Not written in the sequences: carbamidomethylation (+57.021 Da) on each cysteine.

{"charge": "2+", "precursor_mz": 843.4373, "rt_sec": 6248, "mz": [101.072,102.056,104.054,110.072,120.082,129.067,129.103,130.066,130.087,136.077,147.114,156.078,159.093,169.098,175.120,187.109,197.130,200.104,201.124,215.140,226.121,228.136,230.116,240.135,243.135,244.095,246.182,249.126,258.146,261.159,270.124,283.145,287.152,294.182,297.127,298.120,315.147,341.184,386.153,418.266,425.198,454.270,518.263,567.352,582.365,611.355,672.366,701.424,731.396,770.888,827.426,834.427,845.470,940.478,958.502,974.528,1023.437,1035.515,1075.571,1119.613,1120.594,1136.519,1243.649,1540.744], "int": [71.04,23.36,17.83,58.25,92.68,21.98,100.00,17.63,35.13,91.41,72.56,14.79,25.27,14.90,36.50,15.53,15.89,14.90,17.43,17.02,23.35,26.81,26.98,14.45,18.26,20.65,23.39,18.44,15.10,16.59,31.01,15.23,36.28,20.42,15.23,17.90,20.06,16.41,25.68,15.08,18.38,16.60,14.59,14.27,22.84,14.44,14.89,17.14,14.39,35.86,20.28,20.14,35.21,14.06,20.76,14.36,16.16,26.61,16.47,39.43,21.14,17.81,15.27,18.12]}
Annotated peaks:
147.114  y1
246.182  y2
1243.649  y11
315.147  b2
129.103  y1-H2O
130.087  y1-NH3
770.888  y13-NH3++
298.120  b2-NH3
425.198  b3-H2O
101.072  a1
287.152  a2
834.427  parent-H2O++
159.093  immonium W
Best match: QWQNSLNDINNIVK
Posterior probability: 0.90
PTMs: none | Calculated monoisotopic mass: 1684.8533 Da | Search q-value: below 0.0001 | Organism: Candida albicans | Neutral mass: 1684.860 Da

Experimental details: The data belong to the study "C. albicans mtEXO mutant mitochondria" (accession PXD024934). Organism: Candida albicans. Conditions of this sample: material: isolated mitochondria; extract: FASP trypsin digest. The peptides result from digestion with trypsin. These are HCD spectra acquired on LTQ Orbitrap Elite.